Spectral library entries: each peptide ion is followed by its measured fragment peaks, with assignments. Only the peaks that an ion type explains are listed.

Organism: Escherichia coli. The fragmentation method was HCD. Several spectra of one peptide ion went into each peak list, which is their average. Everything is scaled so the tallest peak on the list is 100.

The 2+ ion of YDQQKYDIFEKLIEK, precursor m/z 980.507
136.0767|32 (imm. Y)
147.1138|28 (y(1))
257.1262|29 (int(QQ))
258.1470|53 (y(2)-H2O)
276.1577|55 (y(2))
279.0995|25 (b(2))
389.2422|56 (y(3))
407.1583|45 (b(3))
502.3282|42 (y(4))
520.2810|48 (int(KYDI))
535.2182|42 (b(4))
630.4269|30 (y(5))
777.3974|27 (b(12)-H2O^2+)
786.3962|48 (b(12)^2+)
826.3775|31 (b(6))
832.4620|33 (y(13)-H2O^2+)
832.9569|69 (y(13)-NH3^2+)
841.4673|26 (y(13)^2+)
906.5410|33 (y(7))
941.3998|35 (b(7))
971.5023|47 (prec-H2O^2+)
972.0005|62 (prec-NH3^2+)
1019.6188|32 (y(8))
1054.4919|35 (b(8))
1134.6476|48 (y(9))
1297.7144|100 (y(10))
1330.6077|38 (b(10))
1425.8090|51 (y(11))
1571.7802|24 (b(12))
1684.8700|25 (b(13))
Confidence: 99%

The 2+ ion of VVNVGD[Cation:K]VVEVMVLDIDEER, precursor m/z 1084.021
112.0871|8 (imm. R-NH3)
158.0925|12 (y(1)-NH3)
171.1494|29 (a(2))
175.1191|100 (y(1))
199.1443|24 (b(2))
286.1516|12 (y(2)-H2O)
287.1356|7 (y(2)-NH3)
304.1617|65 (y(2))
313.1872|29 (b(3))
415.1938|23 (y(3)-H2O)
433.2044|88 (y(3))
531.2046|17 (y(4)-NH3)
548.2314|25 (y(4))
661.3154|68 (y(5))
759.3152|19 (y(6)-NH3)
776.3408|16 (y(6))
841.3719|12 (y(14)-NH3^2+)
889.4272|10 (y(7))
949.4347|10 (b(9))
1075.0150|13 (prec-H2O^2+)
1119.5398|8 (y(9))
1218.6057|10 (y(10))
1391.7075|8 (b(13))
1506.7219|16 (b(14))
1734.8376|11 (b(16))
Confidence: 99%

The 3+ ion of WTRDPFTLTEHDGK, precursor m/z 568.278
120.0814|100 (imm. F)
129.1029|50 (y(1)-H2O)
130.0868|18 (y(1)-NH3)
147.1133|26 (y(1))
159.0923|60 (imm. W)
204.1351|31 (y(2))
253.0939|28 (int(HD))
319.1622|21 (y(3))
456.2214|43 (y(4))
559.2644|39 (b(4))
585.2643|23 (y(5))
656.3169|17 (b(5))
686.3128|78 (y(6))
799.3977|32 (y(7))
803.3849|28 (b(6))
886.4231|22 (b(7)-H2O)
900.4452|29 (y(8))
904.4353|20 (b(7))
Confidence: 99%